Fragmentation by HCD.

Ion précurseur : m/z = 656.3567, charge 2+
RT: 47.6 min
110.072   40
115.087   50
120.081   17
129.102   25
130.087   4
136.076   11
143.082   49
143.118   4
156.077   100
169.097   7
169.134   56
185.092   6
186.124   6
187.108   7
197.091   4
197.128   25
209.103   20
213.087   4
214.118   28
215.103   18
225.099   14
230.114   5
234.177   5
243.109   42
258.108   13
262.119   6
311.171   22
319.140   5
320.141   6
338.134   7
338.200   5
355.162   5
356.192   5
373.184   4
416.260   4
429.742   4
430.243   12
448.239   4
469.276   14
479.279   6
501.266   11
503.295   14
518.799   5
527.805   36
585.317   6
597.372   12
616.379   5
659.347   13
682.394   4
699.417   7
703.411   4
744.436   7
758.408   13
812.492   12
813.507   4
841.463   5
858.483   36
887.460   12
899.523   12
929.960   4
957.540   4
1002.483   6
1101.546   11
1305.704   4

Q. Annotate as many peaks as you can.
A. 156.077 [y1 +H], 243.109 [y2 +S], 356.192 [y3 +L], 469.276 [y4 +L], 597.372 [y5 +K], 744.436 [y6 +F], 858.483 [y7 +N], 429.742 [y7++], 957.540 [y8 +V], 479.279 [y8++], 527.805 [y9++ +P], 585.317 [y10++ +D], 143.082 [b1 +[Carbamyl]-V], 258.108 [b2 +D], 355.162 [b3 +P], 225.099 [y2-H2O], 841.463 [y7-NH3], 518.799 [y9-H2O++], 115.087 [a1], 230.114 [a2], 169.134 [int PV-CO], 185.092 [int DP-CO], 186.124 [int VN-CO], 197.128 [int PV], 213.087 [int DP], 214.118 [int VN], 262.119 [int NF], 311.171 [int PVN], 503.295 [int NFKL], 699.417 [int PVNFKL], 110.072 [imm. H], 120.081 [imm. F]

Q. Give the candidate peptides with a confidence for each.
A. [Carbamyl]-VDPVNFKLLSH, 0.99

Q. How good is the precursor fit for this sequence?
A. The error is +0.4 ppm, given a calculated m/z of 656.3564.

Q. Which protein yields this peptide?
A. Hemoglobin subunit alpha (HBA1, P69905), residues 94 to 104 (shared; other genes: 1).